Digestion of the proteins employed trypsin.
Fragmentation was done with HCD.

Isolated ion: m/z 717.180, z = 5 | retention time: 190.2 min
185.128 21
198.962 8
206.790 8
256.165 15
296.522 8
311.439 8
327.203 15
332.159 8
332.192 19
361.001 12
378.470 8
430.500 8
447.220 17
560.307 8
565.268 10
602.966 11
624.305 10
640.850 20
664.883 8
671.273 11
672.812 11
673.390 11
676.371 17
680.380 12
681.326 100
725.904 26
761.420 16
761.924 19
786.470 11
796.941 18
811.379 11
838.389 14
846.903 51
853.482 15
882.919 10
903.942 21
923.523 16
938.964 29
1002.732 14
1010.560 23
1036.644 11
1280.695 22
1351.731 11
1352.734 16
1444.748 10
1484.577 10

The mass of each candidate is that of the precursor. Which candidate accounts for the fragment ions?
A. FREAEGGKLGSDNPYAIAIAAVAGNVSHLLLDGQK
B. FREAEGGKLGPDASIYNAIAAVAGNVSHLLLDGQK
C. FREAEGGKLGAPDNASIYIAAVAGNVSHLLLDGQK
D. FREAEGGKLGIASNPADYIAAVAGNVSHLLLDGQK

Option A, FREAEGGKLGSDNPYAIAIAAVAGNVSHLLLDGQK. Looking at matched b and y ions, we get 20 for A, 16 for B, 16 for C and 16 for D.

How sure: very strong, 99%
Ions assigned: 185.128 [AI internal]; 256.165 [AIA internal]; 327.203 [AIAA internal]; 332.159 [PYA internal]; 332.192 [y3]; 447.220 [y4]; 560.307 [y5]; 624.305 [b12 2+]; 640.850 [y12 2+]; 672.812 [b13-NH3 2+]; 673.390 [y6]; 676.371 [y13 2+]; 681.326 [b13 2+]; 725.904 [y14 2+]; 761.420 [y15 2+]; 761.924 [y15 2+ 13C]; 786.470 [y7]; 796.941 [y16 2+]; 811.379 [b15 2+]; 838.389 [b16-NH3 2+]; 846.903 [b16 2+]; 853.482 [y17 2+]; 923.523 [y8]; 938.964 [b18 2+]; 1010.560 [y9]; 1280.695 [y12]; 1351.731 [y13]; 1352.734 [y13 13C]